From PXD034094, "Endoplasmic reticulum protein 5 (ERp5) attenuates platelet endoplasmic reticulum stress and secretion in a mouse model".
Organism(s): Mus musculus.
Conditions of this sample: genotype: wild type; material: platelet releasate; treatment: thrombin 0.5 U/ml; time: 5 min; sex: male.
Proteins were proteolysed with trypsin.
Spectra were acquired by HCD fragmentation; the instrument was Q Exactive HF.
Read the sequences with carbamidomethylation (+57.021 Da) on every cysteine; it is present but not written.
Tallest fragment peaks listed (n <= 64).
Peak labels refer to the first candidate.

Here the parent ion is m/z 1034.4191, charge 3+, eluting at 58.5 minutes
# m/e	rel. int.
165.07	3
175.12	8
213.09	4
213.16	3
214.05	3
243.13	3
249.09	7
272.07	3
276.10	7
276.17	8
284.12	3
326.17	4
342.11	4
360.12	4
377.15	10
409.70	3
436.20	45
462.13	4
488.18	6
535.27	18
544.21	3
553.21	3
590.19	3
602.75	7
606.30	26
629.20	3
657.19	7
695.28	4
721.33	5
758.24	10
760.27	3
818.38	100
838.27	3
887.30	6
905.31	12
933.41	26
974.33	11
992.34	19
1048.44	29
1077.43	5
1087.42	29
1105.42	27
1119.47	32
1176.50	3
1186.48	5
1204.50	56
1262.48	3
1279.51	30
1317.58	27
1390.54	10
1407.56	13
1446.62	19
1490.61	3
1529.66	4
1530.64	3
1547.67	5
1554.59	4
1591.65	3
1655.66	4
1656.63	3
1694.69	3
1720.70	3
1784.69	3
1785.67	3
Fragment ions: 818.38 -> y7; 1204.50 -> b10; 436.20 -> y3; 1119.47 -> y10; 1279.51 -> y11; 1048.44 -> y9; 1087.42 -> b9-H2O; 1105.42 -> b9; 1317.58 -> b11; 606.30 -> y5; 933.41 -> y8; 992.34 -> b8; 1446.62 -> b12; 535.27 -> y4; 1407.56 -> y12; 905.31 -> b7; 974.33 -> b8-H2O; 758.24 -> b6; 377.15 -> int TM[+15.9949]Q; 1390.54 -> y12-NH3; 276.17 -> y2; 175.12 -> y1; 602.75 -> b10^2; 657.19 -> b5; 276.10 -> int M[+15.9949]Q; 249.09 -> int TM[+15.9949]; 887.30 -> b7-H2O; 1186.48 -> b10-H2O; 1547.67 -> b13; 1077.43 -> a9; 721.33 -> y6; 1655.66 -> y14; 1554.59 -> y13; 213.09 -> int DP; 1529.66 -> b13-H2O; 462.13 -> int CADD; 695.28 -> y12-H2O^2; 284.12 -> int PDA; 544.21 -> b9-H2O^2; 1784.69 -> y15; 1591.65 -> y14-CH4SO; 553.21 -> b9^2; 243.13 -> int IE; 409.70 -> y7^2; 629.20 -> a5; 213.16 -> int IV; 1720.70 -> y15-CH4SO; 1262.48 -> y11-NH3; 1176.50 -> a10
Candidate peptides:
1) DCEDHTFSIVIETM[+15.9949]QCADDPDAVCTR | near certain, 99%
Formula: C124H193N35O50S4
Calculated monoisotopic mass: 3100.2518 Da
Share of listed intensity explained: 93%
Bonds covered: 21 of 25
Source protein: von Willebrand factor (Vwf, Q8CIZ8)
Observed mass: 3100.235 Da
Order taken from the database: D1-H5